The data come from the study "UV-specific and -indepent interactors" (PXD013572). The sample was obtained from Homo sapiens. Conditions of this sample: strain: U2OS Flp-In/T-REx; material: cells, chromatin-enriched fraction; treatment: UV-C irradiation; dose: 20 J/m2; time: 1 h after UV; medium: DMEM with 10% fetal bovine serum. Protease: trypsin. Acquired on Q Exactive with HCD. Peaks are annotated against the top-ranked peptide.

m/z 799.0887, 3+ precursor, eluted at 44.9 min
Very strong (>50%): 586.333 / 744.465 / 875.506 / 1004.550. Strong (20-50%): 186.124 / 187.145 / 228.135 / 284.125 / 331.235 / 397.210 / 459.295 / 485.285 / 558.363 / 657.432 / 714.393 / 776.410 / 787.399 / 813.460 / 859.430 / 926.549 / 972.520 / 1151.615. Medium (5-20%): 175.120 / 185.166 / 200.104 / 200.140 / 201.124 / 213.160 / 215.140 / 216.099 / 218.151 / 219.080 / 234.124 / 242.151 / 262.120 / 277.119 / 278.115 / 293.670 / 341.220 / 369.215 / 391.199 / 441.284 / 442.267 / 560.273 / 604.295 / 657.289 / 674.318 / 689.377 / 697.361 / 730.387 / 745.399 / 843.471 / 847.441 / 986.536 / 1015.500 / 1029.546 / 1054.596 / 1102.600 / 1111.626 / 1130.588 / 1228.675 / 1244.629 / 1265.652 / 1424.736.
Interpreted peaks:
218.151: y2 +AK
331.235: y3 +L
459.295: y4 +Q
558.363: y5 +V
657.432: y6 +V
744.465: y7 +S
875.506: y8 +M
1004.550: y9 +E
1151.615: y10 +F
1265.652: y11 +N
186.124: b2 +GK
859.430: b8
972.520: b9 +I
1029.546: b10 +G
1130.588: b11 +T
1244.629: b12 +N
200.140: y2-18
201.124: y2-17
441.284: y4-18
442.267: y4-17
986.536: y9-18
1102.600: a11
216.099: internal TN
219.080: internal MS
228.135: internal NI
234.124: internal NF-28
242.151: internal QL
262.120: internal NF
277.119: internal FE
278.115: internal YN
284.125: internal PGE
341.220: internal VQL
391.199: internal IYN
397.210: internal PGEI
560.273: internal PGEIY
674.318: internal PGEIYN
Candidates:
  GKPGEIYNIGTNFEMSVVQLAK (0.99)
Modifications: none; Theoretical neutral mass: 2394.2253 Da; Precursor mass error: +7.9 ppm; From protein: dTDP-D-glucose 4,6-dehydratase (TGDS, O95455); Position in protein: 249-270; Observed mass: 2394.244 Da; Order not fixed by the main ion series: G1-K2, P3-N8, A21-K22